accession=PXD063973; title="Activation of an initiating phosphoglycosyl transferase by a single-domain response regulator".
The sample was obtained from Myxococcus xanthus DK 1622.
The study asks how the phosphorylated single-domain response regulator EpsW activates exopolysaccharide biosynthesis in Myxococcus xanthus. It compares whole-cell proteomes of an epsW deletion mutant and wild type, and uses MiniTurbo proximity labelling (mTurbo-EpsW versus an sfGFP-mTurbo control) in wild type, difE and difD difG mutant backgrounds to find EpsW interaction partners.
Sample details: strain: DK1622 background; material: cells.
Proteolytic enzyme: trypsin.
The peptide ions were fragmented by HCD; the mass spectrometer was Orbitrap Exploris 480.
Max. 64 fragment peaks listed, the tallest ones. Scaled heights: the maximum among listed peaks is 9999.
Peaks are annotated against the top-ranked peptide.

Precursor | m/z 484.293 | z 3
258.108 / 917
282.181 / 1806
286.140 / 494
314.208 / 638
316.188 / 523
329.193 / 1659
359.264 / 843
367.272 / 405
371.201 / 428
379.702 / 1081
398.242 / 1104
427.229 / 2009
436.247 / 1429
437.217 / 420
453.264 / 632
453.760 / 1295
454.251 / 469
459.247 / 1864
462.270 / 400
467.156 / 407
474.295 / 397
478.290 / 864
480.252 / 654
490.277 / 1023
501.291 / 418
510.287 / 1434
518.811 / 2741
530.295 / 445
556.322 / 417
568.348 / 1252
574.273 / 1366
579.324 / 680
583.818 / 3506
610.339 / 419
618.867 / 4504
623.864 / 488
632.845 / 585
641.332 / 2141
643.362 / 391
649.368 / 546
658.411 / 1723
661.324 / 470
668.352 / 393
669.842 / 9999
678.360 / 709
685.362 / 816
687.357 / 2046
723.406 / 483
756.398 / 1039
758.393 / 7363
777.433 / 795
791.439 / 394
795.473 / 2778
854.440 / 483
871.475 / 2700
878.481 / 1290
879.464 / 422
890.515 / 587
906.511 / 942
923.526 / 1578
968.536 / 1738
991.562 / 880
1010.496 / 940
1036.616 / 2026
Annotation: 359.264 y3 +LVK | 474.295 y4 +D | 658.411 y6 +AL | 795.473 y7 +H | 398.242 y7 2+ | 923.526 y8 +Q | 462.270 y8 2+ | 1036.616 y9 +I | 518.811 y9 2+ | 568.348 y10 2+ +V | 618.867 y11 2+ +T | 316.188 b3 +TLT | 906.511 y8-NH3 | 453.264 y8-H2O 2+ | 453.760 y8-NH3 2+ | 478.290 parent-H2O 3+ | 314.208 internal LTV | 437.217 internal HALD
Sequences that fit: {"TLTVIQHALDLVK": "99%"}
Chemical formula: C66H115N17O19; Monoisotopic mass: 1449.8555 Da; Intensity explained: 29%; Cleavages seen: 8 of 12; Protein match: DNA polymerase III subunit alpha (dnaE, Q1D042); Position in protein: 573-585; Precursor neutral mass: 1449.857 Da